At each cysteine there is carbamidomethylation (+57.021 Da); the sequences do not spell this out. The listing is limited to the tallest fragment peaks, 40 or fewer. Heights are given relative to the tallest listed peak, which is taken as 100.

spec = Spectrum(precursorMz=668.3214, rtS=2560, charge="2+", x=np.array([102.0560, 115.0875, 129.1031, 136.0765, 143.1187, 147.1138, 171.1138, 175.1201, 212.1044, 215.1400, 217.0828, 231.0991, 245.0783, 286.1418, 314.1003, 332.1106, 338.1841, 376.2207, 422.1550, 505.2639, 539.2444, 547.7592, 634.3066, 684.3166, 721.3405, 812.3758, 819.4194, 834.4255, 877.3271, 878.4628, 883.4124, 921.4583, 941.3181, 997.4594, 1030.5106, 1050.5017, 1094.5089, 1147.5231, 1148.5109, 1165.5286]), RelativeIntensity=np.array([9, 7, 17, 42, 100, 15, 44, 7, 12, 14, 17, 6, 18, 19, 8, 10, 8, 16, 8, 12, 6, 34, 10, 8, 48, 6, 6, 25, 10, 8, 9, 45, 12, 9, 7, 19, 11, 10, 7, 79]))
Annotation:
mz,ion
102.0560,imm. E
129.1031,y1-H2O
143.1187,a2
147.1138,y1
171.1138,b2
217.0828,internal ES
231.0991,internal ET
245.0783,internal DE
286.1418,b3
314.1003,internal DES-H2O
332.1106,internal DES
376.2207,y3
505.2639,y4
634.3066,y5
721.3405,y6
834.4255,y7
921.4583,y8
1050.5017,y9
1147.5231,y10-H2O
1148.5109,y10-NH3
1165.5286,y10
Call: AVDESLSEETQK, high
Modifications: none
Monoisotopic mass: 1334.6202 Da
Error: +6.1 ppm
Organism: Homo sapiens

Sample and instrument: Source species: Homo sapiens. MS/MS fragmentation: HCD.